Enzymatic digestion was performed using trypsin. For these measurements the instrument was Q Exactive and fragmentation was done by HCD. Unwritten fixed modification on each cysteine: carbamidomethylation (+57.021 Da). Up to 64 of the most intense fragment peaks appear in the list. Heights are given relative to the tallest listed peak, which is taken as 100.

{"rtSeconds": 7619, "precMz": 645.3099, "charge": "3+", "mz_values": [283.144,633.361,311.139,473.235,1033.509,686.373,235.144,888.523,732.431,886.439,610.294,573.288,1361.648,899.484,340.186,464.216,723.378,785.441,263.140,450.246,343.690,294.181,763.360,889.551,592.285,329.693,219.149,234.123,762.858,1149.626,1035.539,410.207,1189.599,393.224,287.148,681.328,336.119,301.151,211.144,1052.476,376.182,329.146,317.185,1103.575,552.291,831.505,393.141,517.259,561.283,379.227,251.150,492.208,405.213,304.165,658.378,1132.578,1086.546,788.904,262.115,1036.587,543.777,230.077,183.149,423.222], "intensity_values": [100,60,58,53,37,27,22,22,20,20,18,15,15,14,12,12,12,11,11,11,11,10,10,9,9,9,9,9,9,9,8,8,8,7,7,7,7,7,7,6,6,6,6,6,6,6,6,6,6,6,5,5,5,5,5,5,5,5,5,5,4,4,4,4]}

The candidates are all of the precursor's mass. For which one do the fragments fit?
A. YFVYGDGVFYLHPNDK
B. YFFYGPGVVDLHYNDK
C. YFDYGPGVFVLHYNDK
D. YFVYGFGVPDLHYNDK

A - YFVYGDGVFYLHPNDK. The number of matched b and y ions is 14 for A, 2 for B, 3 for C and 6 for D.

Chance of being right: 0.99
Annotation: 376.182 y3; 473.235 y4; 610.294 y5; 723.378 y6; 886.439 y7; 1033.509 y8; 517.259 y8++; 1132.578 y9; 1189.599 y10; 1361.648 y12; 681.328 y12++; 762.858 y13++; 311.139 b2; 410.207 b3; 592.285 y5-H2O; 283.144 a2; 230.077 int ND; 235.144 int VY-CO; 263.140 int VY; 304.165 int GVF; 329.146 int GDGV; 336.119 int YGD; 393.141 int YGDG; 561.283 int FYLH; 763.360 y13++ isotope
Probable co-eluting peptide: IHHANLVNFGVVPLEFK (3+, m/z 645.36): 251.150 b2; 294.181 y2; 423.222 y3; 573.288 b5; 633.361 y5; 686.373 b6; 732.431 y6; 785.441 b7; 888.523 y8; 899.484 b8; 1103.575 b10; 1149.626 y10